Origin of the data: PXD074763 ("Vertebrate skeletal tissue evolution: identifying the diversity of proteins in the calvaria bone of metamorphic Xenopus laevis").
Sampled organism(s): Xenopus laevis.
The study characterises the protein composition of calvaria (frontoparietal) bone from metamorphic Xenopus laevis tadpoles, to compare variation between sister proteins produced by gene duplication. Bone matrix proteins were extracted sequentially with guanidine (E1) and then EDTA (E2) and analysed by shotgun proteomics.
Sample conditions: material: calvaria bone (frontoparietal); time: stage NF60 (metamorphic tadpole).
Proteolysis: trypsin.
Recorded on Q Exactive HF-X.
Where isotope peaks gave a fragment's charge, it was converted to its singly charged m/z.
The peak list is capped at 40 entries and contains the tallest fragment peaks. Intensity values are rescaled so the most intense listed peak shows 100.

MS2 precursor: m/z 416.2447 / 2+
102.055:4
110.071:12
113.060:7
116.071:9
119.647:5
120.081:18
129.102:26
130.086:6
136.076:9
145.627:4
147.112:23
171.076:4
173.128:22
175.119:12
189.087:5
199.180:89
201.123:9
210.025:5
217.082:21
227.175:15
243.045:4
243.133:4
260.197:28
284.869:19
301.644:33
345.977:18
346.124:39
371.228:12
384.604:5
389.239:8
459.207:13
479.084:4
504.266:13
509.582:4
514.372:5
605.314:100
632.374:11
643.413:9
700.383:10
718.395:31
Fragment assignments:
y1: 147.112
y2: 260.197
y3: 389.239
y4: 504.266
y5: 605.314
y6: 718.395
b2: 227.175
y1-H2O: 129.102
y1-NH3: 130.086
y3-H2O: 371.228
y6-H2O: 700.383
a2: 199.180
internal TD-CO: 189.087
internal TD: 217.082
internal EL: 243.133
internal TDE: 346.124
internal LTDE: 459.207
immonium E: 102.055
Assignment: LLTDELK
Confidence: 0.98
Other possibilities: none
Modified residues: none; Formula: C37H66N8O13; Mass error: -0.1 ppm; Matched intensity: 66%; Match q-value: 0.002; Measured neutral mass: 830.475 Da; Residues whose order the peaks leave open: none